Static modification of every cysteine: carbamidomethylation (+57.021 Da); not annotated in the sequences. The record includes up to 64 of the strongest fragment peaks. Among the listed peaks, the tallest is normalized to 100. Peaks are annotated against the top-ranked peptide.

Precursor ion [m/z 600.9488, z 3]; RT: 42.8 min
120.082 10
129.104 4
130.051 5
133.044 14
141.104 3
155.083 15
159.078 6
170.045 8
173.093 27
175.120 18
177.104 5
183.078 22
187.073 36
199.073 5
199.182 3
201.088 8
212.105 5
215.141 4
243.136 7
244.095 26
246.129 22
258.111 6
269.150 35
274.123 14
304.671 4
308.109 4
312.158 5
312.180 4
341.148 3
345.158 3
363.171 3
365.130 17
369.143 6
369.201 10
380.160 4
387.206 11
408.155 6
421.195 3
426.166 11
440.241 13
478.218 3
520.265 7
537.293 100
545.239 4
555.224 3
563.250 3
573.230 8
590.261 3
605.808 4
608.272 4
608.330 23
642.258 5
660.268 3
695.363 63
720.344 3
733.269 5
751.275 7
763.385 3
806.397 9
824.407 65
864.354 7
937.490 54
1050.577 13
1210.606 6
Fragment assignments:
  175.120 y1 +R
  312.180 y2 +H
  369.201 y3 +G
  440.241 y4 +A
  537.293 y5 +P
  269.150 y5 2+
  608.330 y6 +A
  304.671 y6 2+
  695.363 y7 +S
  824.407 y8 +E
  937.490 y9 +L
  1050.577 y10 +I
  1210.606 y11 +C
  605.808 y11 2+
  201.088 b2 +EA
  258.111 b3 +G
  751.275 b7
  864.354 b8 +I
  520.265 y5-NH3
  806.397 y8-H2O
  183.078 b2-H2O
  369.143 b4-H2O
  426.166 b5-H2O
  573.230 b6-H2O
  733.269 b7-H2O
  173.093 a2
  159.078 int(SA)
  187.073 int(GE)
  215.141 int(LE-CO)
  243.136 int(LE)
  244.095 int(GEG)
  246.129 int(CI-CO)
  274.123 int(CI)
  308.109 int(FC)
  365.130 int(GFC)
  387.206 int(CIL)
  421.195 int(FCI)
  478.218 int(GFCI)
  120.082 imm F
  133.044 imm C(cam)
Interpretation: EAGEGFCILESAPAGHR, almost certain
Mods: only the fixed ones | Chemical formula: C76H117N23O26S | Mass error: -0.8 ppm | Neutral mass: 1799.825 Da

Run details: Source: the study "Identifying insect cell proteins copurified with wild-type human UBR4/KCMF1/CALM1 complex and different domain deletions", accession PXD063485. Species of origin: Trichoplusia ni. Sample details: strain: High Five cells; material: purified recombinant human UBR4/KCMF1/CALM1 complex with copurified insect proteins; extract: HisTrap affinity and size-exclusion purification. Digestion of the proteins employed trypsin. Setup: Orbitrap Exploris 480, HCD.